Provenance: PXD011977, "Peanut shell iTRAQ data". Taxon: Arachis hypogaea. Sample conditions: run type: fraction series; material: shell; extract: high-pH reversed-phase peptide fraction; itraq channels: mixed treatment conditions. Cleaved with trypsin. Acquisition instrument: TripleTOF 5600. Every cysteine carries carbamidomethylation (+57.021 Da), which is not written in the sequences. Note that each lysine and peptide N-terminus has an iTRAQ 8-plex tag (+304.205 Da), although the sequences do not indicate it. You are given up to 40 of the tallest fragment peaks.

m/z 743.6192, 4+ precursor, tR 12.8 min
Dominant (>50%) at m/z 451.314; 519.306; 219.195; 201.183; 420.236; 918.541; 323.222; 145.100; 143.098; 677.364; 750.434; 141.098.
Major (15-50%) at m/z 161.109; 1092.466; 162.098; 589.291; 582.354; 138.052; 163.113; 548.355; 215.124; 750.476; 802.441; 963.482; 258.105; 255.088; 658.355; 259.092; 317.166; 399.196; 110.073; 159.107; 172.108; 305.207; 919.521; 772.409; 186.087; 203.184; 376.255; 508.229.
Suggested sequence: DVSANDGESETVAATSQSPAPAMK
Confidence: 90%
Modified residues: only the fixed ones | Elemental formula: C109[13C]14H203N33[15N]2O47S | Calculated mass: 2970.4702 Da | Matched intensity: 28% | Cleavages seen: 8 of 23 | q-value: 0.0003 | Source protein: Enhancer of mRNA-decapping protein 4 WD40 repeat region domain-containing protein (Ahy_B04g069650, A0A444ZD55) | Protein's organism: Arachis hypogaea | Precursor neutral mass: 2970.448 Da
Peaks accounted for: 420.236 b1, 451.314 y1, 519.306 b2, 582.354 y2, 677.364 b4, 750.434 y4, 918.541 y6, 963.482 b7